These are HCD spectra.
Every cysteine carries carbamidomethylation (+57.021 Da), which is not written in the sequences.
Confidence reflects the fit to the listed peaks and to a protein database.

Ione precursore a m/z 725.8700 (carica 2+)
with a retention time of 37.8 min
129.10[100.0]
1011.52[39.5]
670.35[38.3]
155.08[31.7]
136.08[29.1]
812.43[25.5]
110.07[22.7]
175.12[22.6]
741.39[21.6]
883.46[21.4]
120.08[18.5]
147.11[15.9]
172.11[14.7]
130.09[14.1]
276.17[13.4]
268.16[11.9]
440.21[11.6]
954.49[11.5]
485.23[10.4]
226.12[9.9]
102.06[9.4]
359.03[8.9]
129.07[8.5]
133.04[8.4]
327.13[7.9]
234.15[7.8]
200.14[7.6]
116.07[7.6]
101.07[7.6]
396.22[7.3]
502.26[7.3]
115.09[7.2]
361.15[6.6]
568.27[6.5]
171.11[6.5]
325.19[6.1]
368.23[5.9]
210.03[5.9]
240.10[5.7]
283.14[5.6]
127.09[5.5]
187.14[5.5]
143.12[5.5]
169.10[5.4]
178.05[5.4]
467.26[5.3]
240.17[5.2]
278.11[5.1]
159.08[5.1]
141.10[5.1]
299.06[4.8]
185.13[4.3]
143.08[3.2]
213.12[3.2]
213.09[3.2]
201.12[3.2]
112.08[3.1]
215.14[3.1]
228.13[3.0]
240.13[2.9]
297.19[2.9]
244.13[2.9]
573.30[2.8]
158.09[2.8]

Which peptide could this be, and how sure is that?
GDPGLGAAAAPAPETR
Match probability: 99%

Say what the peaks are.
175.12 is y1 | 276.17 is y2 | 502.26 is y4 | 573.30 is y5 | 670.35 is y6 | 741.39 is y7 | 812.43 is y8 | 883.46 is y9 | 954.49 is y10 | 1011.52 is y11 | 327.13 is b4 | 440.21 is b5 | 568.27 is b7 | 158.09 is y1-NH3 | 485.23 is y4-NH3 | 228.13 is internal GLG | 240.13 is internal AAP | 268.16 is internal PGL | 325.19 is internal PGLG | 396.22 is internal PGLGA | 467.26 is internal PGLGAA | 102.06 is immonium E

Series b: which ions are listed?
b4, b5 and b7.

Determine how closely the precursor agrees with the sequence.
Taking 725.8679 as the calculated m/z, the error equals +2.9 ppm.

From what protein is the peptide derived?
Ras-related protein Rab-32 (RAB32, Q13637), residues 7 to 22.

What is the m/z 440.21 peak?
The ion b5 gives the peak at m/z 440.21; it corresponds to the first 5 residues (GDPGL), charge 1+.